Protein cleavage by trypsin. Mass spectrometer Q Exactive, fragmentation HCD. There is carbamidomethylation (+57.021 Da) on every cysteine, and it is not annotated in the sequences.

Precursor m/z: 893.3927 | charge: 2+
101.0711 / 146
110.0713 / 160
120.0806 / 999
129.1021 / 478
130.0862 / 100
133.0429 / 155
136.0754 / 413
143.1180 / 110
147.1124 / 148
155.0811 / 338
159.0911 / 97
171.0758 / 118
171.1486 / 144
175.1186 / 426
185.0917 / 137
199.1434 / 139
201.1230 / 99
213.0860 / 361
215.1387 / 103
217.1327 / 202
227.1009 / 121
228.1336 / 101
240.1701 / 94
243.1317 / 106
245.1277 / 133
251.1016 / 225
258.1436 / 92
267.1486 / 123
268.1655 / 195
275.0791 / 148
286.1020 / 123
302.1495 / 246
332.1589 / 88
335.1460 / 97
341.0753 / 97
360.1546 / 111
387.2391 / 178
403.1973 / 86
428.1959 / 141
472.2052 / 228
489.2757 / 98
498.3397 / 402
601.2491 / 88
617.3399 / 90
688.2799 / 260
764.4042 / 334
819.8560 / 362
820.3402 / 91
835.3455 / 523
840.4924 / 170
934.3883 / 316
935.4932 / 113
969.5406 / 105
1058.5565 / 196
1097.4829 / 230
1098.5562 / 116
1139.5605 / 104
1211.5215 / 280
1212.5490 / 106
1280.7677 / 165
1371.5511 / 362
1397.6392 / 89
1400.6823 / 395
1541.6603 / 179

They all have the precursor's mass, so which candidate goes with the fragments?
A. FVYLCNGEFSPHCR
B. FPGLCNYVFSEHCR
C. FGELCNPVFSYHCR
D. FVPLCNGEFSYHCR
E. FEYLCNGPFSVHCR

B, i.e. FPGLCNYVFSEHCR. How many b and y ions match? 4 for A, 13 for B, 4 for C, 4 for D and 4 for E.

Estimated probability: 99%
Marked peaks: 120.0806 -> F immonium | 835.3455 -> y6 | 175.1186 -> y1 | 136.0754 -> Y immonium | 819.8560 -> y13^2+ | 1371.5511 -> y10 | 155.0811 -> int PG | 1211.5215 -> y9 | 688.2799 -> y5 | 302.1495 -> b3 | 1097.4829 -> y8 | 472.2052 -> y3 | 217.1327 -> a2 | 268.1655 -> int PGL | 1541.6603 -> y12 | 110.0713 -> H immonium | 133.0429 -> C(cam) immonium | 275.0791 -> int CN | 428.1959 -> int PGLC | 245.1277 -> b2 | 335.1460 -> y2 | 601.2491 -> y4